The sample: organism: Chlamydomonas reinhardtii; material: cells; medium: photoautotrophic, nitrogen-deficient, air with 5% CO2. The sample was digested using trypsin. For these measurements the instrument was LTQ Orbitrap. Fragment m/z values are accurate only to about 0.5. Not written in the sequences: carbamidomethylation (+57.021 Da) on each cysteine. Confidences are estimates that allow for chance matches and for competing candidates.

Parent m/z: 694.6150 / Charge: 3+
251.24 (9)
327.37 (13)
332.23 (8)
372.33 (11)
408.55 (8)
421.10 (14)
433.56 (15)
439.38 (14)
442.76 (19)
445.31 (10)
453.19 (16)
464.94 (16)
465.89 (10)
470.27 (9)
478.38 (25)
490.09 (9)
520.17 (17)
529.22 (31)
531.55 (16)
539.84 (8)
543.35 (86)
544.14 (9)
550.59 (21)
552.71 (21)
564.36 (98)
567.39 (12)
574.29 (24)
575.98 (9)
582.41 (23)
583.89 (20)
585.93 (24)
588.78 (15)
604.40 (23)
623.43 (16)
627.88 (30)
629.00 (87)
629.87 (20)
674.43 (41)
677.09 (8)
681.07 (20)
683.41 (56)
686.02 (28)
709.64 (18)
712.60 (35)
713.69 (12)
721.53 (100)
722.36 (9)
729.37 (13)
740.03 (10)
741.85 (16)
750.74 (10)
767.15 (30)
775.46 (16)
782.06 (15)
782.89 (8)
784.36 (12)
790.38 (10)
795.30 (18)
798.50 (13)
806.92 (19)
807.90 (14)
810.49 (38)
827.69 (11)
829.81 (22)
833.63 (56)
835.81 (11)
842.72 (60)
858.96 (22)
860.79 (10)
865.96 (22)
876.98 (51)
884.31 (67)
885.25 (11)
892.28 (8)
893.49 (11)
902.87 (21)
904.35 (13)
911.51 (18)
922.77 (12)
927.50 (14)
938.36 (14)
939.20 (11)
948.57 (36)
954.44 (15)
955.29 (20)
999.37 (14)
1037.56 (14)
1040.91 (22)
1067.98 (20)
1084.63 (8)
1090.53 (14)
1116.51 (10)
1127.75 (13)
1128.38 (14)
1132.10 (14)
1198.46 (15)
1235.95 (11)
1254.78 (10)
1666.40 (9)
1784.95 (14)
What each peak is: y4 = 470.27, y9 = 884.31, y9 2+ = 442.76, y10 +A = 955.29, y10 2+ = 478.38, y17 2+ = 858.96, b4 = 453.19, b5 +N = 567.39, b8 +PND = 893.49, b9 2+ +Y = 529.22, b10 2+ +A = 564.36, b11 +A = 1198.46, b13 2+ +GD = 686.02, b14 2+ +A = 721.53, b17 2+ +GNA = 842.72, b19 2+ +S[+79.9663]G = 954.44, y4-H3PO4 = 372.33, y6-H3PO4 = 543.35, y8-H3PO4 = 729.37, y11-H3PO4 2+ = 464.94, b17-H2O 2+ = 833.63, b18-H3PO4 2+ = 876.98, y14 2+ or y15-H3PO4 2+ = 709.64, b14-H2O 2+ or y7 = 712.60, y9 isotope = 885.25
First choice: VHESNPNDYAAGDAGNAS[+79.9663]GR
Chance of being right: 99%
Theoretical neutral mass: 2080.8236 Da | Mass error: -0.2 ppm | Matched intensity: 40% | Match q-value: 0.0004